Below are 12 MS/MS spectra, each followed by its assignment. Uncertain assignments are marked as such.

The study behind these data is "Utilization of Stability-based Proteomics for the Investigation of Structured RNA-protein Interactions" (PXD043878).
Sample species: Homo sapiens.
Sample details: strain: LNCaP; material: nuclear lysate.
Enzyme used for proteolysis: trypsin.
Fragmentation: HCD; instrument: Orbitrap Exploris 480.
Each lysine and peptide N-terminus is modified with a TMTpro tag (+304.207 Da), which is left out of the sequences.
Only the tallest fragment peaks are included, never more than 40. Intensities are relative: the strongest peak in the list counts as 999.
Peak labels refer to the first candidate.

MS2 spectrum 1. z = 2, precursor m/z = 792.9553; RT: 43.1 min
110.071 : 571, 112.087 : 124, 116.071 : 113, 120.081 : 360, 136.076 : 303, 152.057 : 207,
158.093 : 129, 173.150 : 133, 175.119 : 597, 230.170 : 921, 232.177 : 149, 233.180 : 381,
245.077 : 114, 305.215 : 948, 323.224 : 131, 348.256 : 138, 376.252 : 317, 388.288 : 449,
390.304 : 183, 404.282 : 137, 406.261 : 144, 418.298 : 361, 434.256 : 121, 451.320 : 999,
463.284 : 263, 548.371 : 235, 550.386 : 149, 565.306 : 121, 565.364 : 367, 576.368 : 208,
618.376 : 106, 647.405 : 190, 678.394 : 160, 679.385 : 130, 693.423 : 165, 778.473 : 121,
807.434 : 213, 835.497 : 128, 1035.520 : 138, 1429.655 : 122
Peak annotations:
m/z 451.320: y1 +K
m/z 550.386: y2 +V
m/z 778.473: y4 +PM
m/z 835.497: y5 +G
m/z 376.252: b1 +A
m/z 463.284: b2 +S
m/z 576.368: b3 +L
m/z 647.405: b4 +A
m/z 807.434: b6 +CG
m/z 1035.520: b8 +PM
m/z 348.256: a1
m/z 548.371: a3
m/z 305.215: intact tag
Leading candidate: ASLACGPMVK
Confidence in the match: 99%
Lower-ranked matches: none

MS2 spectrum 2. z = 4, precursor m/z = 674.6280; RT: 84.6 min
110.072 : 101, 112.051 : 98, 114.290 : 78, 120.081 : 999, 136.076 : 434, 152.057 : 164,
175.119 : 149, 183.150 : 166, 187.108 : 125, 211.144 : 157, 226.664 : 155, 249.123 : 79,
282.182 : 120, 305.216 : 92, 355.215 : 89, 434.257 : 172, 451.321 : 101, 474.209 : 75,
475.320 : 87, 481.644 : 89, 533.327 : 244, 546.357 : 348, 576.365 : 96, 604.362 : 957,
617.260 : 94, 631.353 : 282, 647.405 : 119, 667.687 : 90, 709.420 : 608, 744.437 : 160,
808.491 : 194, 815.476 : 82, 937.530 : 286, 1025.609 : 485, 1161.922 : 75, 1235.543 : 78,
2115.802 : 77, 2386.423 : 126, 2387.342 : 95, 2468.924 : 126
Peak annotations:
m/z 175.119: y1 +R
m/z 631.353: y6
m/z 744.437: y7 +I
m/z 815.476: y8 +A
m/z 1025.609: y10 +PL
m/z 475.320: b2 +GI
m/z 546.357: b3 +A
m/z 709.420: b4 +Y
m/z 808.491: b5 +V
m/z 937.530: b6 +E
m/z 183.150: int(PL-28)
m/z 187.108: int(VS)
m/z 211.144: int(PL)
m/z 282.182: int(PLA)
m/z 120.081: imm(F)
m/z 136.076: imm(Y)
m/z 305.216: intact tag
Leading candidate: GIAYVEFVDVSSVPLAIGLTGQR
Confidence in the match: 90%
Lower-ranked matches: none

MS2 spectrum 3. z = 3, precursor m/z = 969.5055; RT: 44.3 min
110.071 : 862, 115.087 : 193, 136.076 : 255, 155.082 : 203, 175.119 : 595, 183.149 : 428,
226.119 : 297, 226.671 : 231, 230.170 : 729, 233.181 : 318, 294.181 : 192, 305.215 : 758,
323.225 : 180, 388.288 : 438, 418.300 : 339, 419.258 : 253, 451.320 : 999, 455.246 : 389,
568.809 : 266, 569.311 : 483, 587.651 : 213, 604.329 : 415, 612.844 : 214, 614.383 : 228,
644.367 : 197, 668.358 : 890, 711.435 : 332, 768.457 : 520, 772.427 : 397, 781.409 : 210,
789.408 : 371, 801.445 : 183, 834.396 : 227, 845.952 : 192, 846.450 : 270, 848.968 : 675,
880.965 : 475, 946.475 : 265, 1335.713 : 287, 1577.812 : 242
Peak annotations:
m/z 451.320: y1 +K
m/z 614.383: y2 +Y
m/z 711.435: y3 +P
m/z 768.457: y4 +G
m/z 418.300: b1 +L
m/z 1577.812: b12
m/z 789.408: b12^2+
m/z 845.952: b13^2+ +L
m/z 136.076: imm(Y)
m/z 305.215: intact tag
m/z 846.450: b13^2+ M+1
Leading candidate: LSVSGRDENSVELTM(ox)AEGPYK
Confidence in the match: 90%
Lower-ranked matches: none

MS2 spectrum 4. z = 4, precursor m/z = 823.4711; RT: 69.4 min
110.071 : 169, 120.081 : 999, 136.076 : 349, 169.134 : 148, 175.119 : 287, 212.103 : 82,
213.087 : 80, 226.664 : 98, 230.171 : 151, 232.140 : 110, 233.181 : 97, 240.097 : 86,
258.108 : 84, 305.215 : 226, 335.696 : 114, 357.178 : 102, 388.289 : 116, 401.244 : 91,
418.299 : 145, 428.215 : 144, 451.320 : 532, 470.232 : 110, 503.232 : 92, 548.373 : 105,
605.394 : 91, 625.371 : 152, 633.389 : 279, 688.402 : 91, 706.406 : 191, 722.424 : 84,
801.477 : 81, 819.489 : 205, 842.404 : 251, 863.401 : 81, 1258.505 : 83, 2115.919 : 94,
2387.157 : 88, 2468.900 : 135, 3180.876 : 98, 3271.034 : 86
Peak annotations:
m/z 706.406: b4
m/z 819.489: b5 +I
m/z 688.402: b4-18
m/z 801.477: b5-18
m/z 120.081: imm(F)
m/z 305.215: intact tag
Leading candidate: QATTIIADNIIFLSDQTKEKE
Confidence in the match: 60%
Lower-ranked matches: none of these (prob. 40%)

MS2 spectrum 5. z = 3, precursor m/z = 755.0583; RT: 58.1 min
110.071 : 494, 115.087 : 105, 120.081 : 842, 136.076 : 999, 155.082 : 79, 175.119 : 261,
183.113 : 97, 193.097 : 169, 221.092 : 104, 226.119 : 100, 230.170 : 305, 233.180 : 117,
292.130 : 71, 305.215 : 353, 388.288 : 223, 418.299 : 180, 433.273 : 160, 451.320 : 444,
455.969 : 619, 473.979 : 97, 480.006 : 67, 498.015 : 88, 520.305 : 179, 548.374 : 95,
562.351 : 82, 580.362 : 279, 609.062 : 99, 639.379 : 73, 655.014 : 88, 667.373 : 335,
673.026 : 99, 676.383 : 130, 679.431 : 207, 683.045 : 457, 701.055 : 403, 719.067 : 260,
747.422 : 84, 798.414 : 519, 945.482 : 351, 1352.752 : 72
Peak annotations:
m/z 451.320: y1 +K
m/z 580.362: y2 +E
m/z 679.431: y3 +V
m/z 433.273: b1 +Q
m/z 520.305: b2 +S
m/z 667.373: b3 +F
m/z 798.414: b4 +M
m/z 945.482: b5 +F
m/z 562.351: y2-18
m/z 639.379: a3
m/z 193.097: int(YG-28)
m/z 221.092: int(YG)
m/z 292.130: int(YQ)
m/z 120.081: imm(F)
m/z 136.076: imm(Y)
m/z 305.215: intact tag
Leading candidate: QSFMFYGAGYQVEK
Confidence in the match: 99%
Lower-ranked matches: none

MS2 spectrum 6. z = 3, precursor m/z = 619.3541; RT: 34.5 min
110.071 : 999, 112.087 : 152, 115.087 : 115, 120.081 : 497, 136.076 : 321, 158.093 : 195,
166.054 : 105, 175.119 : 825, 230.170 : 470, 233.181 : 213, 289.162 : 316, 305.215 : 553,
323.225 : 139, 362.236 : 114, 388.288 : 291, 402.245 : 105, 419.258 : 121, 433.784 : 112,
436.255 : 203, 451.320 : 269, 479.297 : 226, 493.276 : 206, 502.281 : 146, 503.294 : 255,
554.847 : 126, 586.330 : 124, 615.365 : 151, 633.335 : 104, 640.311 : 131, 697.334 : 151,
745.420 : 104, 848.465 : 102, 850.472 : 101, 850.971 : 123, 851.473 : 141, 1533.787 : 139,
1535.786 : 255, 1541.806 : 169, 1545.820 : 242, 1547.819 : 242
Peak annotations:
m/z 175.119: y1 +R
m/z 402.245: y3 +NL
m/z 503.294: y4 +T
m/z 745.420: y6 +IE
m/z 419.258: b1 +N
m/z 158.093: y1-17
m/z 112.087: imm(R-17)
m/z 305.215: intact tag
Leading candidate: NMKEIETNLR
Confidence in the match: 99%
Lower-ranked matches: none

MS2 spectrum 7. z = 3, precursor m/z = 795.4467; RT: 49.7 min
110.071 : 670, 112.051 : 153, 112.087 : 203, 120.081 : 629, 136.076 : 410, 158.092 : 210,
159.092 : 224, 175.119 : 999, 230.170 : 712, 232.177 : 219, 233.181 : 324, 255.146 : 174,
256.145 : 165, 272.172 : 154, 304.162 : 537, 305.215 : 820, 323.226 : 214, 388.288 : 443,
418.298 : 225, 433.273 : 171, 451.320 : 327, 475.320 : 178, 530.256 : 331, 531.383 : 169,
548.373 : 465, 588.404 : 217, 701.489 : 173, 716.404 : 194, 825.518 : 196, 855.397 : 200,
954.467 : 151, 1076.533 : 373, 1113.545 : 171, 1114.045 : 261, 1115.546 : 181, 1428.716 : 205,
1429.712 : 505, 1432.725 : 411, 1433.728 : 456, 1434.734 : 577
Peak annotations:
m/z 175.119: y1 +R
m/z 1076.533: y9
m/z 418.298: b1 +L
m/z 531.383: b2 +L
m/z 158.092: y1-17
m/z 530.256: y9-17^2+
m/z 112.087: imm(R-17)
m/z 305.215: intact tag
Leading candidate: LLTEKDAQIAMMQQR
Confidence in the match: 90%
Lower-ranked matches: none

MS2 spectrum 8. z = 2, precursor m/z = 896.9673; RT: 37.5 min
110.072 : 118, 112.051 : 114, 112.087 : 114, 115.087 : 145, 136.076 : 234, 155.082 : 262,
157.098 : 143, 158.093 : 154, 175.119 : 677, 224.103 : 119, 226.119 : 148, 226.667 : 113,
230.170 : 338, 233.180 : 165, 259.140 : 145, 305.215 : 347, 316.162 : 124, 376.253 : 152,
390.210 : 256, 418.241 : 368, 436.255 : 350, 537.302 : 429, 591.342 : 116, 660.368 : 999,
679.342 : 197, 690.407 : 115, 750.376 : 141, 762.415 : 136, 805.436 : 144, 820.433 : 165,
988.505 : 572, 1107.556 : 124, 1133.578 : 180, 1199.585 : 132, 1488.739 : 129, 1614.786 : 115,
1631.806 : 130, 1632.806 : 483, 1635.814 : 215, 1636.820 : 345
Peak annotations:
m/z 175.119: y1 +R
m/z 418.241: y4 +AAT
m/z 660.368: y6 +LE
m/z 988.505: y9 +NVD
m/z 376.253: b1 +A
m/z 591.342: b4 +GTG
m/z 690.407: b5 +V
m/z 805.436: b6 +D
m/z 1133.578: b9 +NVD
m/z 158.093: y1-17
m/z 259.140: y2-17
m/z 112.087: imm(R-17)
m/z 305.215: intact tag
Leading candidate: AGTGVDNVDLEAATR
Confidence in the match: 99%
Lower-ranked matches: none

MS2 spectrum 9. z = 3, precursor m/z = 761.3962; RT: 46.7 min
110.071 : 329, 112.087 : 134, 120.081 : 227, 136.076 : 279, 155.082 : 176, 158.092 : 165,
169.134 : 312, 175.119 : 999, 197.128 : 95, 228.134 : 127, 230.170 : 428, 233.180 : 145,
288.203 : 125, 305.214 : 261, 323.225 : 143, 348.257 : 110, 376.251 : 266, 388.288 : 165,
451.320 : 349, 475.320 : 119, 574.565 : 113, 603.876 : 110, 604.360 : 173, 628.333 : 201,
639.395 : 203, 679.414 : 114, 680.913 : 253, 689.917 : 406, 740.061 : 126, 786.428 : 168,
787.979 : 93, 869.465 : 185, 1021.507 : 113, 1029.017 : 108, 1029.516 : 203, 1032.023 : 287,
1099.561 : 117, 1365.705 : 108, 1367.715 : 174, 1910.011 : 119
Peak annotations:
m/z 175.119: y1 +R
m/z 786.428: y7
m/z 376.251: b1 +A
m/z 475.320: b2 +V
m/z 604.360: b3 +E
m/z 1365.705: b9
m/z 158.092: y1-17
m/z 348.257: a1
m/z 740.061: parent-64^3+
m/z 112.087: imm(R-17)
m/z 305.214: intact tag
Leading candidate: AVELM(ox)DRTEMPCQALVR
Confidence in the match: 80%
Lower-ranked matches: AVELMDRTEM(ox)PCQALVR (prob. 10%)
Localization is not certain.

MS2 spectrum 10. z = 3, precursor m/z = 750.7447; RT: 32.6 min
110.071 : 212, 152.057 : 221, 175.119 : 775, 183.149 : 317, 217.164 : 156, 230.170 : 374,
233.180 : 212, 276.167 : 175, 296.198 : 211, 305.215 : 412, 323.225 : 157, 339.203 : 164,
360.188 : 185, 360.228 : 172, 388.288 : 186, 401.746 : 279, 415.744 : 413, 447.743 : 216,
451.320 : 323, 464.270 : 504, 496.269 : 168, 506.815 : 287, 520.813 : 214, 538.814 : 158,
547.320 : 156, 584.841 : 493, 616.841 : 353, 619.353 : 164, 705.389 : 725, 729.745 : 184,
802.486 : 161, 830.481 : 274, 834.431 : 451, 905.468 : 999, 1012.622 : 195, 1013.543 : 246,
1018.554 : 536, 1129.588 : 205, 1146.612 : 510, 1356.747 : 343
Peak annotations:
m/z 175.119: y1 +R
m/z 276.167: y2 +T
m/z 547.320: y5 +GIT
m/z 705.389: y7 +GT
m/z 834.431: y8 +E
m/z 905.468: y9 +A
m/z 1018.554: y10 +I
m/z 1146.612: y11 +Q
m/z 1356.747: y13 +PI
m/z 447.743: b5^2+
m/z 496.269: b6^2+ +P
m/z 616.841: b8^2+ +IQ
m/z 360.188: y3-17
m/z 1129.588: y11-17
m/z 830.481: b5-64
m/z 339.203: int(QPI)
m/z 305.215: intact tag
Leading candidate: RASM(ox)QPIQIAEGTGITTR
Confidence in the match: 99%
Lower-ranked matches: none

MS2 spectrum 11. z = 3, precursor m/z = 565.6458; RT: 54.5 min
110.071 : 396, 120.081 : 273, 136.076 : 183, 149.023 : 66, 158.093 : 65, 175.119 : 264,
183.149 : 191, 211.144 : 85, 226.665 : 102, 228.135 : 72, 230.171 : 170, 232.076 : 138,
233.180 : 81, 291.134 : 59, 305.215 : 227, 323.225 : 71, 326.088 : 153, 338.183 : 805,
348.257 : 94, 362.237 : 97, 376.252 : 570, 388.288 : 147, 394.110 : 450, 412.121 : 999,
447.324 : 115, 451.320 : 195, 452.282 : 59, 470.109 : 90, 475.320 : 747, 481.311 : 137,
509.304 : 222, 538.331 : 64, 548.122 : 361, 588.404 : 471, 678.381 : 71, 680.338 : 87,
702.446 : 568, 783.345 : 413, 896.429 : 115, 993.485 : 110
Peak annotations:
m/z 175.119: y1 +R
m/z 338.183: y2 +Y
m/z 680.338: y5 +QVD
m/z 783.345: y6 +C
m/z 896.429: y7 +L
m/z 993.485: y8 +P
m/z 376.252: b1 +A
m/z 475.320: b2 +V
m/z 588.404: b3 +L
m/z 702.446: b4 +N
m/z 158.093: y1-17
m/z 348.257: a1
m/z 447.324: a2
m/z 183.149: int(PL-28)
m/z 211.144: int(PL)
m/z 228.135: int(LN)
m/z 232.076: int(CQ)
m/z 136.076: imm(Y)
m/z 305.215: intact tag
Leading candidate: AVLNPLCQVDYR
Confidence in the match: 99%
Lower-ranked matches: none

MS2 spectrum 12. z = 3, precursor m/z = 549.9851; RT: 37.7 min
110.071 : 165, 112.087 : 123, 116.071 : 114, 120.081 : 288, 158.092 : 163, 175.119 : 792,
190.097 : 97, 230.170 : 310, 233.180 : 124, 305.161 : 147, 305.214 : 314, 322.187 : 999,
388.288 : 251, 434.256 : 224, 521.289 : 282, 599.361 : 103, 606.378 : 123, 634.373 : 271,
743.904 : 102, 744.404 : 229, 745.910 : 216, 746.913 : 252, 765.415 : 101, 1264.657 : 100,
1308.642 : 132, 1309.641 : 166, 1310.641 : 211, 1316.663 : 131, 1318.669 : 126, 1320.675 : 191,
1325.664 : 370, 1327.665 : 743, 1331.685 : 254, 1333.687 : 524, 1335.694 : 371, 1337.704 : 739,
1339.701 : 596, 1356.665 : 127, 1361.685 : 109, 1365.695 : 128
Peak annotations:
m/z 175.119: y1 +R
m/z 322.187: y2 +F
m/z 434.256: b1 +E
m/z 521.289: b2 +S
m/z 634.373: b3 +I
m/z 765.415: b4 +M
m/z 599.361: b5^2+ +K
m/z 158.092: y1-17
m/z 305.161: y2-17
m/z 606.378: a3
m/z 112.087: imm(R-17)
m/z 120.081: imm(F)
m/z 305.214: intact tag
Leading candidate: ESIMKEFR
Confidence in the match: 99%
Lower-ranked matches: none